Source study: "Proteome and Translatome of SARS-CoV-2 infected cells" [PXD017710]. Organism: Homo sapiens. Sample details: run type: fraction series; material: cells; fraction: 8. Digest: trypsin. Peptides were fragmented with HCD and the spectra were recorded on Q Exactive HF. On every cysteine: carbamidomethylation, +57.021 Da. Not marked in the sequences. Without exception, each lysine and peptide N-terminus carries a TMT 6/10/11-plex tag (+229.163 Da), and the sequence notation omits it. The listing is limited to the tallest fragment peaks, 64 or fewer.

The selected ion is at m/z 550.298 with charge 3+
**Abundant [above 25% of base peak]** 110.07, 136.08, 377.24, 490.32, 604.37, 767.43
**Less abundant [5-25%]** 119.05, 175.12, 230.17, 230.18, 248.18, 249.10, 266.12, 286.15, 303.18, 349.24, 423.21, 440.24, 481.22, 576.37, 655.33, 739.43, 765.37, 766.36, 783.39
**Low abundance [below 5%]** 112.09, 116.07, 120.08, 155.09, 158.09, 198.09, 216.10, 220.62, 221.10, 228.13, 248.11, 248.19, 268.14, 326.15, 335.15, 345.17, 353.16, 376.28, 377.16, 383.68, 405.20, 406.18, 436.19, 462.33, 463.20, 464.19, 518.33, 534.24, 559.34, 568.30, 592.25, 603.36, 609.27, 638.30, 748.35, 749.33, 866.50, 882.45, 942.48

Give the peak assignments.
110.07 imm H
112.09 imm R-NH3
120.08 imm F
136.08 imm Y
158.09 y1-NH3
175.12 y1
198.09 internal-QS-H2O
216.10 internal-QS
220.62 y3++
228.13 internal-LN
230.17 whole tag
266.12 internal-QH
286.15 y2-NH3
303.18 y2
335.15 internal-SQH-H2O
349.24 a1
353.16 internal-SQH
377.24 b1
383.68 y6-NH3++
423.21 y3-NH3
440.24 y3
462.33 a2
481.22 internal-QSQH
490.32 b2
568.30 y4
576.37 a3
604.37 b3
638.30 y5-NH3
655.33 y5
739.43 a4
765.37 y6-H2O
766.36 y6-NH3
767.43 b4
783.39 y6
866.50 b5
882.45 y7

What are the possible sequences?
1) FLNYVQSQHQR 0.99

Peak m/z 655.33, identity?
At m/z 655.33 the ion is y5, which denotes the last 5 residues (SQHQR), charge 1+.

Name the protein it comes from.
2-methoxy-6-polyprenyl-1,4-benzoquinol methylase, mitochondrial (COQ5, Q5HYK3), residues 124 to 134.

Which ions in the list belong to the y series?
y1, y2, y3, y4, y5, y6 and y7.

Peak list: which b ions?
b1, b2, b3, b4 and b5.